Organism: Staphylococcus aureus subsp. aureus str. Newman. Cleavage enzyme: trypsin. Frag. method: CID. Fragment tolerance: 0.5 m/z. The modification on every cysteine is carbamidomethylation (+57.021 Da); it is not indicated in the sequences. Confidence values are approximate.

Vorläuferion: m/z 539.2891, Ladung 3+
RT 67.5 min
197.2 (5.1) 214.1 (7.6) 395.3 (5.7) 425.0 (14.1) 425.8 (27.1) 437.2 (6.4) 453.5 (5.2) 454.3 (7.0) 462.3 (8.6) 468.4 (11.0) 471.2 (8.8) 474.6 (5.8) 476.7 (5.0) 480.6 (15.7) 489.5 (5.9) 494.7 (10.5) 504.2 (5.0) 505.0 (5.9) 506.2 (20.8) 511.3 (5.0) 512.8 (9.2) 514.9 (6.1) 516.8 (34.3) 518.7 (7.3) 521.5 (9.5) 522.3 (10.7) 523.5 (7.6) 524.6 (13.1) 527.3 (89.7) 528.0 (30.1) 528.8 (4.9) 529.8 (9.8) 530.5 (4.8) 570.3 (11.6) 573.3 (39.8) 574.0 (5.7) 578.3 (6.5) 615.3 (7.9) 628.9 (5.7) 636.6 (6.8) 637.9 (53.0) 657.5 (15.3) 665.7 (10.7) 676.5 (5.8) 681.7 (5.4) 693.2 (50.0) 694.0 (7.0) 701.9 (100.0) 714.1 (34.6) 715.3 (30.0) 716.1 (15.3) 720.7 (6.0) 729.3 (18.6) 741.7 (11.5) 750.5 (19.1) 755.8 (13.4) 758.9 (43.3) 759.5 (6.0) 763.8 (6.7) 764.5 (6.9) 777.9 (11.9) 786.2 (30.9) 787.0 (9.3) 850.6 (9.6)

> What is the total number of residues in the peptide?
Its length is 14 residues.

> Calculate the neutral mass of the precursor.
The neutral mass is 1614.845 Da, from (m/z − 1.00728) × 3.

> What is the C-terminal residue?
K, that is, lysine.

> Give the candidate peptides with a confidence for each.
VNQELNELHAEIAK(+8)
Chance of being right: 99%

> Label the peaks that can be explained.
  197.2 b2-17
  214.1 b2
  395.3 y7^2
  425.8 y11^3
  454.3 b4-17
  468.4 y4
  471.2 b4
  516.8 y9^2
  522.3 y5-17
  573.3 y10^2
  637.9 y11^2
  676.5 y6
  701.9 y12^2
  758.9 y13^2

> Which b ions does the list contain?
b2 and b4.

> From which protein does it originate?
Lipid II:glycine glycyltransferase (femX, P0C1Q0), residues 242 to 255; the same sequence is also encoded elsewhere (other genes: 3).

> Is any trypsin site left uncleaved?
The peptide contains none.

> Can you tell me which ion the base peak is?
The signal at m/z 701.9 corresponds to y12^2, namely the last 12 residues (QELNELHAEIAK), charge 2+.